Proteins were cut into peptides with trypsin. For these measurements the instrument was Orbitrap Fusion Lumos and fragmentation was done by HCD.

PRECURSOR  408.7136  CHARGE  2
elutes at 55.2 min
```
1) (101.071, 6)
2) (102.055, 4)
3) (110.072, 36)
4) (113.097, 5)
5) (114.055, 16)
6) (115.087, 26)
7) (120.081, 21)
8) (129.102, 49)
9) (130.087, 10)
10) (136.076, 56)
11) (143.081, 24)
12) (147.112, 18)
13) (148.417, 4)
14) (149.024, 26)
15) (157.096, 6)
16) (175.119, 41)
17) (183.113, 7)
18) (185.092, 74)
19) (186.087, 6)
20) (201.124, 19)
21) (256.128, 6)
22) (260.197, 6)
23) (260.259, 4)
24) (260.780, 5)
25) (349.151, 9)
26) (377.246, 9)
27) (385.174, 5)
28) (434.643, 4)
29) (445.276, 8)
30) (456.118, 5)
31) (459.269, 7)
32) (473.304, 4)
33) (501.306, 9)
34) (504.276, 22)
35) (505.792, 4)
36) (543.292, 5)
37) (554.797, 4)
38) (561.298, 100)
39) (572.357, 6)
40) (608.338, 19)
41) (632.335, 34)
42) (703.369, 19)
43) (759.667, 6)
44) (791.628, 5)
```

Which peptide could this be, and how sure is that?
(ac)-AAAGSLER (prob. 0.99)

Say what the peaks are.
102.055 immonium E
114.055 b1
115.087 int. AA-CO
143.081 int. AA
157.096 a2
175.119 y1
183.113 int. SL-H2O
185.092 b2
201.124 int. SL
256.128 b3
504.276 y4
543.292 y5-H2O
561.298 y5
632.335 y6
703.369 y7

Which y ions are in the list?
y1, y4, y5, y6 and y7.

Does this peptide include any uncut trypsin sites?
None present.

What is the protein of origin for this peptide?
Nuclear pore complex protein Nup160 (Nup160, Q9Z0W3), residues 2 to 9.

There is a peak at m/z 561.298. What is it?
Identity of m/z 561.298: y5 - the last 5 residues (GSLER), charge 1+.